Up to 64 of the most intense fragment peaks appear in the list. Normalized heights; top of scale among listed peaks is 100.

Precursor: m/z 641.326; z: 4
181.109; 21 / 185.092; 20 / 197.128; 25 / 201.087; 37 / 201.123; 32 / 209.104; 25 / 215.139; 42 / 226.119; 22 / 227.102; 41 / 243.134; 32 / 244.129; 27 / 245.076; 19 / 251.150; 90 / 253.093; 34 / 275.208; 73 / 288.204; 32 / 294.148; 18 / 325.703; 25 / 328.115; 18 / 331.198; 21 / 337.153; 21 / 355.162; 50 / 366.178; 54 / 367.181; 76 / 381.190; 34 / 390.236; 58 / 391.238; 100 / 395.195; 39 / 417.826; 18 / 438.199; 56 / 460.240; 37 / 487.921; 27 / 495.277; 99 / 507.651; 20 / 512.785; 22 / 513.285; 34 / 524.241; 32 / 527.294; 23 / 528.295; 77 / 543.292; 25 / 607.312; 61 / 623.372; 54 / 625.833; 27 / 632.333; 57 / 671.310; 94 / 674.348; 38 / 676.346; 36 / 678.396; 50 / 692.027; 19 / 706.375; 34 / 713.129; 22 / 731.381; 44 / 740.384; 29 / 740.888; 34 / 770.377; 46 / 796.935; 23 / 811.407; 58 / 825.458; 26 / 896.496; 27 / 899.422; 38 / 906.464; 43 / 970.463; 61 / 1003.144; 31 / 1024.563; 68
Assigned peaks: 294.148 [y2] | 395.195 [y3] | 524.241 [y4] | 671.310 [y5] | 770.377 [y6] | 899.422 [y7] | 970.463 [y8] | 209.104 [b2] | 678.396 [b6] | 825.458 [b7] | 896.496 [b8] | 1024.563 [b9] | 512.785 [b9++] | 625.833 [b11++] | 460.240 [b12+++] | 740.384 [b13++] | 796.935 [b14++] | 331.198 [y3-CH4SO] | 607.312 [y5-CH4SO] | 706.375 [y6-CH4SO] | 906.464 [y8-CH4SO] | 731.381 [b13-H2O++] | 181.109 [a2] | 337.153 [internal-QPE-H2O] | 355.162 [internal-QPE] | 381.190 [internal-HKD] | 740.888 [b13++ isotope]
Putative IDs:
  AHKDLIFAQPEQTLAEVFETM(ox)K (secure, 99%)
Modified residues: oxidation on M21
Backbone bonds with an ion: 15 of 21
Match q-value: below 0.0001
Protein match: Cysteine synthase/cystathionine beta-synthase family protein (CT1921, Q8KB68)
Residues: 341-362
Organism: Chlorobaculum tepidum

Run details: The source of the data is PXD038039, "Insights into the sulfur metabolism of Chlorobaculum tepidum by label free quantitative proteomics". The analysed material came from Chlorobaculum tepidum TLS. Recorded for this sample: material: whole cell lysate; time: 40 hours post incubation. The digesting enzyme was trypsin. Fragmentation method: HCD.